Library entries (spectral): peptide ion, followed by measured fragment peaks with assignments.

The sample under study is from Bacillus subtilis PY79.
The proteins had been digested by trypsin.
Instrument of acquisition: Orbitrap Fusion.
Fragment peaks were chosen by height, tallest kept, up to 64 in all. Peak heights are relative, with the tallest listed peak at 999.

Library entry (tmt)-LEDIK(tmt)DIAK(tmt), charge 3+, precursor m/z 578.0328
110.072, 35
115.087, 26
120.081, 38
136.076, 43
143.082, 28
175.119, 13
176.160, 44
178.232, 13
185.165, 13
188.160, 25
230.171, 283 = whole tag
248.182, 50
256.166, 40
259.268, 999
315.261, 40 = a1
317.259, 19
343.256, 26 = b1
367.272, 14
376.277, 191 = y1
386.262, 15
447.315, 60 = y2
463.310, 303
472.299, 24 = b2
515.346, 41
560.327, 32
560.400, 71 = y3
561.311, 14
586.853, 80 = b6^2
587.327, 89 = b3
593.392, 55
646.363, 21
657.914, 61
675.427, 29 = y4
689.914, 17
700.412, 17 = b4
707.448, 21
717.388, 13
787.986, 104
874.555, 17
877.590, 15
899.540, 15
943.536, 14
987.640, 36
997.550, 17
1014.567, 69
1027.646, 18
1127.652, 28
1145.771, 115 = y6
1156.689, 20
1198.688, 17
1231.711, 14
1260.798, 24 = y7
1285.787, 20 = b7
1296.809, 19
1344.797, 16
1356.820, 23 = b8
1374.834, 23
1389.842, 36 = y8
1398.808, 24
1415.837, 96
1417.831, 90
1502.927, 50
1556.941, 76
1573.961, 406
How sure: very strong

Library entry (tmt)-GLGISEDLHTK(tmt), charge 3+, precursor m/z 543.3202
102.055, 25 = imm(E)
110.072, 312 = imm(H)
120.081, 39
136.076, 72
175.119, 38
176.160, 44
188.160, 27
200.056, 45
217.083, 28 = internal SE
230.171, 444 = whole tag
248.182, 233
251.151, 44 = internal LH
259.267, 999
287.193, 32 = b1
301.208, 28
313.245, 24
329.240, 38
332.110, 27 = internal SED
343.255, 31
359.214, 32
372.282, 24 = a2
376.277, 330 = y1
400.277, 62 = b2
423.783, 26
430.288, 88
433.299, 41
444.304, 33
447.315, 34
457.299, 166 = b3
459.314, 38 = y2-18
460.245, 44
465.302, 84
472.299, 40
477.325, 432 = y2
489.362, 26
515.287, 35
558.348, 28
570.383, 161 = b4
586.343, 27
596.374, 219 = y3-18
606.348, 27
614.384, 221 = y3
639.405, 30 = b5-18
657.415, 82 = b5
670.410, 53
709.458, 41 = y4-18
727.470, 37 = y4
758.464, 26 = a6
783.495, 118
786.459, 64 = b6
817.419, 44
829.504, 52
829.530, 39
883.474, 34 = b7-18
901.485, 647 = b7
927.518, 36
957.588, 93
973.612, 145
986.574, 33 = a8
1014.570, 109 = b8
1057.655, 86
1452.821, 28
1469.810, 29
1609.938, 48
How sure: very strong

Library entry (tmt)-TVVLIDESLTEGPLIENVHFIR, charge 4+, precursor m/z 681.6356
102.055, 58 = imm(E)
110.071, 57 = imm(H)
120.081, 107 = imm(F)
136.076, 65
155.082, 90 = internal GP
173.129, 62 = internal SL-28
175.119, 101 = y1
183.150, 99 = internal PL-28
199.181, 35
201.124, 44 = internal SL
203.103, 42
211.145, 76 = internal PL
217.083, 60 = internal ES
229.119, 69 = internal ID
230.171, 171 = whole tag
245.078, 121 = internal DE
248.182, 53
259.269, 337
266.114, 46
268.167, 83 = internal GPL
288.204, 56 = y2
314.099, 106 = internal DES-18
331.219, 78 = b1
332.110, 38 = internal DES
342.204, 47 = internal LID
351.204, 51
376.277, 146
402.293, 36 = a2
430.288, 243 = b2
435.273, 130 = y3
489.362, 72
501.362, 49 = a3
529.357, 717 = b3
572.333, 207 = y4
614.447, 42 = a4
642.441, 999 = b4
649.892, 70
671.402, 86 = y5
673.403, 49
692.386, 44
748.439, 43
755.525, 343 = b5
785.445, 272 = y6
819.423, 57
821.427, 46
863.469, 81
870.553, 360 = b6
896.477, 56 = y7-18
897.466, 61 = y7-17
914.487, 682 = y7
935.473, 69
999.595, 116 = b7
1005.549, 49
1010.537, 99 = y8-17
1027.571, 499 = y8
1068.617, 201 = b8-18
1086.627, 111 = b8
1140.654, 174 = y9
1204.681, 44
1237.709, 228 = y10
1294.730, 297 = y11
1362.815, 260
1423.774, 66 = y12
2637.618, 100
How sure: very strong

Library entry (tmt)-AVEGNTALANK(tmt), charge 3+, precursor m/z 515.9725
110.072, 70
155.082, 106
157.134, 131 = internal AL-28
175.119, 36
176.160, 40
182.045, 38
185.129, 56 = internal AL
200.056, 56
230.171, 668 = whole tag
259.264, 879
273.213, 49 = a1
301.208, 179 = b1
313.245, 69
330.271, 52
372.282, 52 = a2
376.277, 484 = y1
386.261, 71
400.277, 298 = b2
473.293, 164 = y2-17
475.345, 75
489.361, 41
490.320, 766 = y2
501.288, 36
501.325, 44 = a3
529.320, 400 = b3
544.331, 71 = y3-17
545.317, 33
561.357, 999 = y3
568.331, 55 = b4-18
586.341, 280 = b4
588.372, 44
603.368, 169
604.386, 45
618.404, 57
631.415, 49
655.363, 36
658.399, 82
659.410, 52
673.371, 44
674.441, 232 = y4
701.369, 597
720.389, 58
745.479, 85 = y5
748.384, 36
756.411, 79
758.392, 103
774.422, 108
784.406, 609 = b6-17
790.452, 70
802.416, 745
827.448, 93
829.429, 50
845.458, 174
855.443, 126 = b7-17
873.454, 735
875.498, 58
887.505, 113
950.574, 96
986.537, 38
1051.623, 121
1079.617, 252
1188.682, 86
1216.676, 53
1345.718, 43
How sure: very strong

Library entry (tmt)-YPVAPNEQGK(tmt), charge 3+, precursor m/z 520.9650
120.081, 75
136.076, 132 = imm(Y)
159.092, 336
167.082, 77
170.060, 191
176.160, 81
178.232, 77
184.108, 65
187.087, 54
195.077, 50
204.135, 56
212.103, 296
230.171, 727 = whole tag
234.128, 226
244.112, 90
248.181, 102
259.262, 579
259.275, 600
261.139, 94
289.134, 386
306.161, 162
313.244, 61
317.129, 72
341.146, 157 = internal PNE
365.239, 163 = a1
376.277, 832 = y1
393.235, 657 = b1
433.298, 763 = y2
488.257, 58
489.362, 197
490.288, 159 = b2
492.307, 75
505.320, 198
544.331, 177 = y3-17
545.279, 110
547.309, 110
561.359, 454 = y3
586.378, 90
588.371, 56
589.357, 628 = b3
592.352, 546
602.300, 49
603.405, 145
605.396, 65
611.308, 73
618.332, 153
628.317, 110
632.399, 261 = a4
646.327, 290
660.394, 999 = b4
672.391, 73 = y4-18
690.401, 147 = y4
700.458, 122
707.380, 853
724.393, 67
745.396, 106
787.418, 67 = y5-17
804.444, 132 = y5
815.415, 85
854.448, 342
859.438, 77
860.442, 155
871.489, 65 = b6
976.602, 51
How sure: very strong

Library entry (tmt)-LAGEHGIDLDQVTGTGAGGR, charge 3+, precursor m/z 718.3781
110.071, 213 = imm(H)
136.076, 90
175.119, 68 = y1
176.160, 45
188.160, 34
201.124, 31 = internal VT
224.103, 51
230.171, 321 = whole tag
248.181, 78
259.267, 999
315.177, 29
315.260, 32 = a1
331.218, 28
343.255, 44 = b1
376.277, 261
414.293, 37 = b2
417.222, 29 = y5
471.314, 57 = b3
475.346, 31
489.362, 143
505.321, 28
528.336, 95
572.363, 93 = a4
575.292, 92 = y7
583.829, 37
585.343, 33
600.358, 439 = b4
604.389, 54
627.405, 44
632.314, 28
675.427, 63
676.340, 218 = y8
684.427, 39
691.409, 29
696.945, 30
709.424, 118 = a5
737.416, 433 = b5
766.443, 30 = a6
775.409, 97 = y9
785.474, 47
794.440, 528 = b6
804.470, 30
879.531, 85 = a7
886.443, 69 = y10-17
901.523, 35
903.468, 118 = y10
907.523, 59 = b7
914.518, 101
1004.540, 43 = b8-18
1017.584, 43
1018.495, 101 = y11
1022.544, 466 = b8
1044.624, 37
1131.581, 65 = y12
1246.607, 58 = y13
1250.665, 194 = b10
1267.687, 41
1277.745, 32
1371.828, 37
1378.724, 39 = b11
1418.866, 41
1747.943, 28
1996.072, 37
2155.222, 29
How sure: very strong